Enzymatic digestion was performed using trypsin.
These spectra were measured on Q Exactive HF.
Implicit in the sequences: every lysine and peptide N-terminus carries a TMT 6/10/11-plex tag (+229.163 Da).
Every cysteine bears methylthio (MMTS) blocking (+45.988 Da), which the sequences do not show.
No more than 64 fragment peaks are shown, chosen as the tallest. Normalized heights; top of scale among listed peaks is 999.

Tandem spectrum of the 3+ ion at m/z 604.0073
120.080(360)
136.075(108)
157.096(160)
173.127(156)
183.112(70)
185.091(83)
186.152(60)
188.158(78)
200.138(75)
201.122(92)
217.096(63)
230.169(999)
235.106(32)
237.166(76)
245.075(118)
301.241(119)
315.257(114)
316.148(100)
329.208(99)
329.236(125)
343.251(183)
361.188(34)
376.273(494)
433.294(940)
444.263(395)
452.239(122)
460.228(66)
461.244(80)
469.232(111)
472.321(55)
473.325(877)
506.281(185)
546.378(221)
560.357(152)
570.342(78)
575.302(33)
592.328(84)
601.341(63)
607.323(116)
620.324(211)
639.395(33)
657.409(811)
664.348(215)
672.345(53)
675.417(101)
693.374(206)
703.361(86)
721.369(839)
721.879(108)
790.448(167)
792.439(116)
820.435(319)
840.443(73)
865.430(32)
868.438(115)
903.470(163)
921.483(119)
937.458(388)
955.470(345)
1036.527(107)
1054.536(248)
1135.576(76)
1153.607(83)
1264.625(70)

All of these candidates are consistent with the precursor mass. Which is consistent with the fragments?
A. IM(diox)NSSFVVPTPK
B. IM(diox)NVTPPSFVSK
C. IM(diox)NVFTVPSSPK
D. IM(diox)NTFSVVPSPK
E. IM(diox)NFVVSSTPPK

D.

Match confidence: 0.90
What each peak is: imm. F = 120.080 | int PS-CO = 157.096 | int PS = 185.091 | int FS-H2O = 217.096 | whole tag = 230.169 | int FS = 235.106 | y2(2+) = 237.166 | a1 = 315.257 | y4(2+) = 329.208 | b1 = 343.251 | y1 = 376.273 | y2 = 473.325 | b2 = 506.281 | y3 = 560.357 | a3 = 592.328 | b3 = 620.324 | y4-H2O = 639.395 | y4 = 657.409 | a4 = 693.374 | b4-H2O = 703.361 | b4 = 721.369 | a5 = 840.443 | b5 = 868.438 | b6-H2O = 937.458 | b6 = 955.470 | b7-H2O = 1036.527 | b7 = 1054.536 | b8 = 1153.607